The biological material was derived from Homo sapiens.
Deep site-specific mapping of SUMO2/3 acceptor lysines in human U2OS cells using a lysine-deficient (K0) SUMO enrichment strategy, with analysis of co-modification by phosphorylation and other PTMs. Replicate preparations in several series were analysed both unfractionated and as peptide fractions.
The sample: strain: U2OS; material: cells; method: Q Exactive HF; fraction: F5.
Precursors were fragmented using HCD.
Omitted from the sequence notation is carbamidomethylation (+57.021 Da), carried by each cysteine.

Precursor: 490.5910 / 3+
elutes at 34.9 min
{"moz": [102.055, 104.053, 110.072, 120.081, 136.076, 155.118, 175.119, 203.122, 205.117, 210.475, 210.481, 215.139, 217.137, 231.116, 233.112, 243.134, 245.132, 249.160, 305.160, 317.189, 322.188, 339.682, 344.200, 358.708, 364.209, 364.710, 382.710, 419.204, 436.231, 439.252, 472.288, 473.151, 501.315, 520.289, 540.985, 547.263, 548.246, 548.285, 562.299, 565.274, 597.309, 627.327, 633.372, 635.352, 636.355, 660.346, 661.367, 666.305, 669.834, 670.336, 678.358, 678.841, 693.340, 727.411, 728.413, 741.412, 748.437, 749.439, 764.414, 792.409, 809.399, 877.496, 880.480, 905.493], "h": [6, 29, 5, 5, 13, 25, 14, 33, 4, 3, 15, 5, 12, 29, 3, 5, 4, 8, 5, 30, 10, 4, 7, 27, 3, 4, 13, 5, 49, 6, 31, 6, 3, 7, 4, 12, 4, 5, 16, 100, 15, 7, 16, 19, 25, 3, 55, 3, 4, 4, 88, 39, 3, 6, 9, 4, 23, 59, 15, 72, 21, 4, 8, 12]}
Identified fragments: 175.119 y1 +R | 322.188 y2 +F | 436.231 y3 +N | 565.274 y4 +E | 678.358 y5 +L | 339.682 y5²⁺ | 809.399 y6 +M | 597.309 y9²⁺ +REV | 678.841 y10²⁺ +Y | 562.299 b4 | 661.367 b5 +V | 792.409 b6 +M | 905.493 b7 +L | 305.160 y2-NH3 | 419.204 y3-NH3 | 547.263 y4-H2O | 548.246 y4-NH3 | 660.346 y5-H2O | 669.834 y10-H2O²⁺ | 249.160 a2 | 633.372 a5 | 764.414 a6 | 877.496 a7 | 203.122 internal-VM-CO | 215.139 internal-LE-CO | 217.137 internal-ML-CO | 231.116 internal-VM | 243.134 internal-LE | 245.132 internal-ML | 344.200 internal-VML | 548.285 internal-YREV | 102.055 E immonium | 104.053 M immonium | 120.081 F immonium | 136.076 Y immonium | 670.336 y10-H2O²⁺ isotope
Top hit: LYREVMLENFR (confident, 99%)
Mods: none
Chemical formula: C66H104N18O18S
Theoretical neutral mass: 1468.7497 Da
Intensity explained: 67%
Observed mass: 1468.751 Da
Order not fixed by the main ion series: R3-E4